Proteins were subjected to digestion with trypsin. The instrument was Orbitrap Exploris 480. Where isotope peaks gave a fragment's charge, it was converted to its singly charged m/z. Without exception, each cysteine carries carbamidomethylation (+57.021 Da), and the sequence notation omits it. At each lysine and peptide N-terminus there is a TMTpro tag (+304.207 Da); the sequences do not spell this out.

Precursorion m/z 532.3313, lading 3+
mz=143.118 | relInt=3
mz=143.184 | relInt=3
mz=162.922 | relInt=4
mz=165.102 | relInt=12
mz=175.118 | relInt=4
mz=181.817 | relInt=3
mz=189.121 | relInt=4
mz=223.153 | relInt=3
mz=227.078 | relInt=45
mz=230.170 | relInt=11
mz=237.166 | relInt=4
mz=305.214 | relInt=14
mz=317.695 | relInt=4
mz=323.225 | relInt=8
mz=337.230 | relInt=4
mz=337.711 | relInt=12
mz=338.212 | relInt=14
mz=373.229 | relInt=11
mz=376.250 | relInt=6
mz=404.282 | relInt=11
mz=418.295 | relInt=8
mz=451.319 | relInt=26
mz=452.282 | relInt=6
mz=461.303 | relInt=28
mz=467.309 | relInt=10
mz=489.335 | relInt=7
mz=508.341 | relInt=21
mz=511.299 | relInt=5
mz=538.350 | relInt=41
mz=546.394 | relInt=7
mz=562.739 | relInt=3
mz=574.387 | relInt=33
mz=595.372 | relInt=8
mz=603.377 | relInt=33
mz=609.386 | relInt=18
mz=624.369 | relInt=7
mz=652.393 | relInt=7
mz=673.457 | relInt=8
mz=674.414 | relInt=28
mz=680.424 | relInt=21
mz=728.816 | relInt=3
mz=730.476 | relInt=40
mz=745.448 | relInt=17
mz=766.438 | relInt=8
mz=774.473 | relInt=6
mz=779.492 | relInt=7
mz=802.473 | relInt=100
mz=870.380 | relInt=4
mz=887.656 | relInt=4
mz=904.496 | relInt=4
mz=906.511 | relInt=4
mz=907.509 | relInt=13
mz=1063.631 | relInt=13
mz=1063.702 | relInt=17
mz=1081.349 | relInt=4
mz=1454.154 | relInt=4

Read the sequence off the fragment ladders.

At charge 3+, a precursor m/z of 532.3313 gives a neutral mass of 1593.972 Da.

y ladder as read from the C-terminus, with water plus a proton (19.018) as the base:
y1 451.319: +432.301 = K(+304.21)
y2 508.341: +57.022 = G
y3 595.372: +87.031 = S
y4 652.393: +57.021 = G
y5 766.438: +114.045 = N
Subtract the last y ion from the whole peptide (MH+): 828.54 = a gap, left open

With a proton (1.007) as the starting point, the b ladder from the N-terminus reads:
b1 404.282: +403.275 = V with the terminal +304.21
b2 461.303: +57.021 = G
b3 574.387: +113.084 = L/I
b4 673.457: +99.070 = V
b5 730.476: +57.019 = G

Across the two ladders, b 730.476 to the complement of y 766.438: 99.07 = V

The assignment is VGLVGVNGSGK, and calculation gives its mass as 1593.970 Da. Telling L from I takes more than these masses.

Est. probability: 0.99
Marked peaks: 305.214 [tag ion], 317.695 [y4-H2O 2+], 404.282 [b1], 451.319 [y1], 461.303 [b2], 508.341 [y2], 511.299 [y8 2+], 546.394 [a3], 574.387 [b3], 595.372 [y3], 652.393 [y4], 673.457 [b4], 730.476 [b5], 766.438 [y5]